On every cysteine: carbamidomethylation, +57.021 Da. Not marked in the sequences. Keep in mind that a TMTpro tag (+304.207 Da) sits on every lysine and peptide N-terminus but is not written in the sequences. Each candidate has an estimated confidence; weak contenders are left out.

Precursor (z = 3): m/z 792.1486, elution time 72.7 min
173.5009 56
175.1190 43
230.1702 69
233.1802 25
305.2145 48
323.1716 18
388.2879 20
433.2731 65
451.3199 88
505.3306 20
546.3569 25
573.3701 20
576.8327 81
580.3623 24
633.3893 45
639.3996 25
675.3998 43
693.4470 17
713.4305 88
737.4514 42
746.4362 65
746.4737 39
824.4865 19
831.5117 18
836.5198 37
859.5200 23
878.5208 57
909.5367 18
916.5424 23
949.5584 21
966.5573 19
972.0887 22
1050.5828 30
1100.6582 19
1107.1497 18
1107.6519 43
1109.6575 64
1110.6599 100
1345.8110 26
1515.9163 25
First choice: QLEALGLAEKPQLVTR
Estimated probability: 0.99
Modified residues: only the fixed ones
Backbone bonds with an ion: 11 of 15
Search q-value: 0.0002
Taxon: Rattus norvegicus
Neutral mass: 2373.424 Da
Stretches of unproven order: P11-T15
What each peak is:
173.5009 56 none
175.1190 43 y1
230.1702 69 none
233.1802 25 none
305.2145 48 whole tag
323.1716 18 none
388.2879 20 none
433.2731 65 b1
451.3199 88 none
505.3306 20 none
546.3569 25 b2
573.3701 20 y7^2+
576.8327 81 none
580.3623 24 none
633.3893 45 AEK internal
639.3996 25 none
675.3998 43 b3
693.4470 17 none
713.4305 88 y6
737.4514 42 none
746.4362 65 b4
746.4737 39 LAEK internal
824.4865 19 none
831.5117 18 b10^2+
836.5198 37 none
859.5200 23 b5
878.5208 57 none
909.5367 18 none
916.5424 23 b6
949.5584 21 none
966.5573 19 none
972.0887 22 none
1050.5828 30 none
1100.6582 19 b8
1107.1497 18 none
1107.6519 43 none
1109.6575 64 none
1110.6599 100 none
1345.8110 26 y9
1515.9163 25 y11

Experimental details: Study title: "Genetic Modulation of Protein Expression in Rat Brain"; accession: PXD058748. The sample originates from Rattus norvegicus. Experimental condition: material: whole brain. Peptides were generated by digestion with trypsin. Spectra from Orbitrap Fusion, fragmentation method HCD.